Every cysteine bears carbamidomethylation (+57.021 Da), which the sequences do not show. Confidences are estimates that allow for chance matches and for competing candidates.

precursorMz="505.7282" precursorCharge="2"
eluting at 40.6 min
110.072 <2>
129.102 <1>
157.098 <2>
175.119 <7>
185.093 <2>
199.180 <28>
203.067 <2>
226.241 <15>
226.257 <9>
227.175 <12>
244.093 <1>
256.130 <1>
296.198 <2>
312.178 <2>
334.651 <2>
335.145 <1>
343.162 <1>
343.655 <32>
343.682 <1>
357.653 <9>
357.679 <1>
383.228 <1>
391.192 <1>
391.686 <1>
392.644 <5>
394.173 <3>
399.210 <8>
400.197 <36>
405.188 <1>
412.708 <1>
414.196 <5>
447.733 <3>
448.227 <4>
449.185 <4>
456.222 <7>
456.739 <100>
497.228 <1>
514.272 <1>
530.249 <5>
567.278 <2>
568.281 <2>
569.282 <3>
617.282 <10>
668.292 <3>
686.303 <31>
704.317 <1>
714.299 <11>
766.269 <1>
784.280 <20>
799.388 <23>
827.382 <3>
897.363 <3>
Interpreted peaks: 110.072 is imm H; 175.119 is y1; 199.180 is a2; 227.175 is b2; 296.198 is b3-H3PO4; 312.178 is y2; 343.655 is y6-H3PO4^2+; 383.228 is b4-H3PO4; 392.644 is y6^2+; 394.173 is b3; 399.210 is y3; 400.197 is y7-H3PO4^2+; 449.185 is y7^2+; 456.739 is p-H3PO4^2+; 514.272 is b5-H3PO4; 530.249 is y4; 617.282 is y5; 686.303 is y6-H3PO4; 766.269 is y6-H2O; 784.280 is y6; 799.388 is y7-H3PO4; 897.363 is y7
Potential peptides: {"ILS[Phospho]SMSHR": 0.99}
Theoretical neutral mass: 1009.4416 Da; Error: +0.2 ppm; Share of listed intensity explained: 78%; Neutral mass: 1009.442 Da; Order taken from the database: none

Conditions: The sample material stems from Arabidopsis thaliana. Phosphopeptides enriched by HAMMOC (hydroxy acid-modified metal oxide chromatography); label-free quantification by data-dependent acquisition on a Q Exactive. The sample: strain: Col-0; genotype: wild type; material: root; treatment: abscisic acid (ABA); dose: 50 µM; time: 0 min; extract: phosphopeptide enrichment (HAMMOC). The protein sample was treated with trypsin for digestion. Recorded with HCD fragmentation (instrument: Q Exactive).